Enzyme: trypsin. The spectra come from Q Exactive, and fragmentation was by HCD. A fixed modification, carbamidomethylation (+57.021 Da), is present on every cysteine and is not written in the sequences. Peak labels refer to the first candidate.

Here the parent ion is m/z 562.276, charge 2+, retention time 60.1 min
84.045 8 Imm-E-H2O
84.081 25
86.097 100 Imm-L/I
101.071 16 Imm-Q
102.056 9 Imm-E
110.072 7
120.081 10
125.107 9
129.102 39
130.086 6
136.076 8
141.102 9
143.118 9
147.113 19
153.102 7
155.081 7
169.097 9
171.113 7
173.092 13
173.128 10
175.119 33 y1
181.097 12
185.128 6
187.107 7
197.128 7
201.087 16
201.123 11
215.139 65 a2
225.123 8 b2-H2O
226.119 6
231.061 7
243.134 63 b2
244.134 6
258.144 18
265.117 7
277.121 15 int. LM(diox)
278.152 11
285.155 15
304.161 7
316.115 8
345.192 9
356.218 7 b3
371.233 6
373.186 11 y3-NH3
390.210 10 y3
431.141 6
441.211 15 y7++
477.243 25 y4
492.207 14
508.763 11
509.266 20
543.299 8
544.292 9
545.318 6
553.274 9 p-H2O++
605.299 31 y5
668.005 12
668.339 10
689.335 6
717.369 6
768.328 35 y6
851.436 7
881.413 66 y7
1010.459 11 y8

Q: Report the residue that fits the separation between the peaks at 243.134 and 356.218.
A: The residue mass of leucine or isoleucine (L/I) is 113.084, which matches the gap of 113.084.

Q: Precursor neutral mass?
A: Computed: 1122.537 Da. Method: (m/z − 1.00728) × 2.

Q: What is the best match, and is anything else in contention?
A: LELM(diox)QSSQR - 0.90